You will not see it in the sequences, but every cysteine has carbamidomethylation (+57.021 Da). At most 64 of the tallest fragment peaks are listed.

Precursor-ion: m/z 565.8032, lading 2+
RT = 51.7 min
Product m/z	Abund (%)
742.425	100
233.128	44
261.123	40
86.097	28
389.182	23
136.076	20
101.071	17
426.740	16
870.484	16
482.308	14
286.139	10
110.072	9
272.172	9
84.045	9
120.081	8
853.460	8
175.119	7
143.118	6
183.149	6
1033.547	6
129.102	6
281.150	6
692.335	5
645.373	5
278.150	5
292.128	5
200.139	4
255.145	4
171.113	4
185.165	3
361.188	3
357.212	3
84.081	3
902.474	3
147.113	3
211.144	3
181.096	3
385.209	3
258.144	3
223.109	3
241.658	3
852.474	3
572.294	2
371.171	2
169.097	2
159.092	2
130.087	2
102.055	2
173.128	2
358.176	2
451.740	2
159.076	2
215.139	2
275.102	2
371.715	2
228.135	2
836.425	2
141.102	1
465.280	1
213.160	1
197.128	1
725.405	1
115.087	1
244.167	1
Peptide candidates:
#1 PYQPYPIPR [near certain, 99%]
Formula: C55H79N13O13
Monoisotopic mass: 1129.5920 Da
Order not fixed by the main ion series: P6-I7
Marked peaks: 84.045 [immonium Q-NH3]; 86.097 [immonium L/I]; 101.071 [immonium Q]; 136.076 [immonium Y]; 175.119 [y1]; 183.149 [PI-CO internal]; 211.144 [PI internal]; 233.128 [a2]; 241.658 [y4^2]; 255.145 [y2-NH3]; 261.123 [b2]; 272.172 [y2]; 292.128 [YQ internal]; 358.176 [PYP internal]; 361.188 [a3]; 371.171 [b3-H2O]; 371.715 [y6^2]; 389.182 [b3]; 465.280 [y4-NH3]; 482.308 [y4]; 645.373 [y5]; 725.405 [y6-NH3]; 742.425 [y6]; 853.460 [y7-NH3]; 870.484 [y7]; 1033.547 [y8]

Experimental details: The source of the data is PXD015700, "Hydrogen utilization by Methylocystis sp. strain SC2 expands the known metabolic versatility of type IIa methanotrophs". Species of origin: Methylocystis hydrogenophila. Sample conditions: strain: SC2; material: cells. The protein sample was treated with trypsin for digestion. Spectrometer: Q Exactive.